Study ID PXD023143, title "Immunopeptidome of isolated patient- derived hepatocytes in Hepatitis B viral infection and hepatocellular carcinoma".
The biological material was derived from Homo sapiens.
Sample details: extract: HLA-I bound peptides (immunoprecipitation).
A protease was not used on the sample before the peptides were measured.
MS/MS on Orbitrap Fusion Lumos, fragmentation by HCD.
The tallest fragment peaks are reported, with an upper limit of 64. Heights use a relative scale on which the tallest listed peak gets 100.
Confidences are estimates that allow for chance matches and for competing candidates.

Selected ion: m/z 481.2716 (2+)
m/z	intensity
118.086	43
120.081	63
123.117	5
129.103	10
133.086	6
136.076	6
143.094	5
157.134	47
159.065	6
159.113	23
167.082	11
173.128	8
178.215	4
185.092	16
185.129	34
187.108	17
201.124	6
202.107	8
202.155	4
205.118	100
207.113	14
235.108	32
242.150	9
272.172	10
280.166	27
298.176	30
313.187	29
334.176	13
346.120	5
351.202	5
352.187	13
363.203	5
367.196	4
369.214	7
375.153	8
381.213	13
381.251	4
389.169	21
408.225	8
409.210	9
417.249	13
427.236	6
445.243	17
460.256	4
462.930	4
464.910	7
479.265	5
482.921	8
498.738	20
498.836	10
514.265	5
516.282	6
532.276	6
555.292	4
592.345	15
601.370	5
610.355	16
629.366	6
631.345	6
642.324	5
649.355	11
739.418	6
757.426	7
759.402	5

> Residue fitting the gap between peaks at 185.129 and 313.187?
The difference is 128.058, which corresponds to glutamine (Q), residue mass 128.059.

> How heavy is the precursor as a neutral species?
That works out to 960.529 Da: (m/z − 1.00728) × 2.

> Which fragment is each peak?
205.118 [y2], 120.081 [immonium F], 157.134 [a2], 118.086 [y1], 185.129 [b2], 235.108 [int(FS)], 298.176 [int(PSI)], 313.187 [b3], 280.166 [int(PSI-18)], 187.108 [y2-18], 445.243 [int(PSIF)], 185.092 [int(PS)], 610.355 [b6], 592.345 [b6-18], 207.113 [int(FS-28)], 334.176 [y3-18], 352.187 [y3], 167.082 [int(PS-18)], 649.355 [y6], 242.150 [int(LQ)], 173.128 [int(SI-28)], 757.426 [b7], 201.124 [int(SI)], 631.345 [y6-18], 532.276 [int(PSIFS)], 739.418 [b7-18], 759.402 [y7-18], 479.265 [b5-18]

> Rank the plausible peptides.
ALQPSIFSV 0.99

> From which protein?
Organic solute transporter subunit alpha (SLC51A, Q86UW1), residues 267 to 275.

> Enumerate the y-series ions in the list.
y1, y2, y3 and y6.

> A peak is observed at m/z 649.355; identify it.
At m/z 649.355: y6, corresponding to the last 6 residues (PSIFSV), charge 1+.